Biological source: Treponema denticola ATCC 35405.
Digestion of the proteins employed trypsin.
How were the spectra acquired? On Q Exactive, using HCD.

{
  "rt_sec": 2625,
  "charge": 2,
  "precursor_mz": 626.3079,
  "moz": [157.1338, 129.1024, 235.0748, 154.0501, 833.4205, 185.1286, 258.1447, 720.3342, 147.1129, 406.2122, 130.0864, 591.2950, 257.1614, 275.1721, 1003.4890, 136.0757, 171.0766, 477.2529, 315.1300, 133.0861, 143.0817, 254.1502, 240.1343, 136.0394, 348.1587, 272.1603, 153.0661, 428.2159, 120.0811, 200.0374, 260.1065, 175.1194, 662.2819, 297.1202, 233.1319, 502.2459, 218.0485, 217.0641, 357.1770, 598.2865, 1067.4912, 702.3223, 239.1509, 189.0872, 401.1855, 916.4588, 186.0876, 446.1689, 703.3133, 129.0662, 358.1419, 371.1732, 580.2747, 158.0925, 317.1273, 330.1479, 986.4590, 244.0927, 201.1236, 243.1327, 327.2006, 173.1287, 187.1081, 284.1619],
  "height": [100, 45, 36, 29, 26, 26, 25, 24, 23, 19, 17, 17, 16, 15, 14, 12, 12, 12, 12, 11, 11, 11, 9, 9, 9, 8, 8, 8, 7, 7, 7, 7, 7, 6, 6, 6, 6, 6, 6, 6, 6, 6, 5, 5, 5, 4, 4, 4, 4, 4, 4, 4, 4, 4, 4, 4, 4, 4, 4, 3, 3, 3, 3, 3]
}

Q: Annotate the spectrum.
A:
147.11 → y1
275.17 → y2
406.21 → y3
477.25 → y4
591.30 → y5
720.33 → y6
833.42 → y7
1067.49 → y9
185.13 → b2
272.16 → b3
129.10 → y1-H2O
130.09 → y1-NH3
257.16 → y2-H2O
258.14 → y2-NH3
702.32 → y6-H2O
703.31 → y6-NH3
916.46 → y8-CH4SO
1003.49 → y9-CH4SO
254.15 → b3-H2O
401.19 → b4-H2O
157.13 → a2
158.09 → int. NA-CO
173.13 → int. IS-CO
186.09 → int. NA
201.12 → int. IS
217.06 → int. SM(ox)-H2O
235.07 → int. SM(ox)
243.13 → int. IE
244.09 → int. EN
260.11 → int. MQ
297.12 → int. ENA-H2O
315.13 → int. ENA
317.13 → int. NAM
330.15 → int. ISM(ox)-H2O
348.16 → int. ISM(ox)
357.18 → int. IEN
428.22 → int. IENA
446.17 → int. ENAM

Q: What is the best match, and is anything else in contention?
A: AISM(ox)IENAMQK
Confidence: 0.99